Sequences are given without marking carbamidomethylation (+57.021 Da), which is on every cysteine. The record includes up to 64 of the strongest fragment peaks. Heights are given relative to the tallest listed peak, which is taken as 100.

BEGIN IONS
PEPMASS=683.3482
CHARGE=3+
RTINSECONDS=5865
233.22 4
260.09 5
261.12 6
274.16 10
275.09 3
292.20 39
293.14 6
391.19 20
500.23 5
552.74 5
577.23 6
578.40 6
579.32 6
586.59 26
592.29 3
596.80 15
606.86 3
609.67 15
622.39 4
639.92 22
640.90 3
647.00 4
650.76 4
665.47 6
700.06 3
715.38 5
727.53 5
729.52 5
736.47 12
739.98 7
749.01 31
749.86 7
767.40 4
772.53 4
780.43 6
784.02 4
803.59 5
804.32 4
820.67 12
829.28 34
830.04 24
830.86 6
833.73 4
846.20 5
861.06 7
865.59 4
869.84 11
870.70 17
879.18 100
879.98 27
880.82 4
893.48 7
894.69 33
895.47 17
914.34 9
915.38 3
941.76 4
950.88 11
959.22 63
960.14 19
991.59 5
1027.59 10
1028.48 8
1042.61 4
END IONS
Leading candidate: IFPPSDEQLKSGTASVVCL (99%)
PTMs: only the fixed ones; Precursor mass error: -3.3 ppm; Intensity explained: 49%; Bonds covered: 8 of 18; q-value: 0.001; Precursor neutral mass: 2047.023 Da; Stretches of unproven order: I1-F2, P3-Q8, S11-A14, S15-V16
Annotation: y2 292.20, y3 391.19, y5 577.23, y9 893.48, y17²⁺ 894.69, b2 261.12, b8 914.34, b9 1027.59, b14²⁺ 736.47, b16²⁺ 829.28, b17²⁺ 879.18, b18²⁺ 959.22, y2-H2O 274.16, b16-H2O²⁺ 820.67, a2 233.22, b8 M+1 915.38, b9 M+1 1028.48

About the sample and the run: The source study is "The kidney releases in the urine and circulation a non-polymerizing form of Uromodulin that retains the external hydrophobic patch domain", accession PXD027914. The analysed material came from Homo sapiens. Sample details: method: Orbitrap Fusion Lumos, chymotrypsin digest, CID. Digestion: chymotrypsin. MS/MS fragmentation: CID. Fragment masses are of low resolution, good to about 0.5 m/z.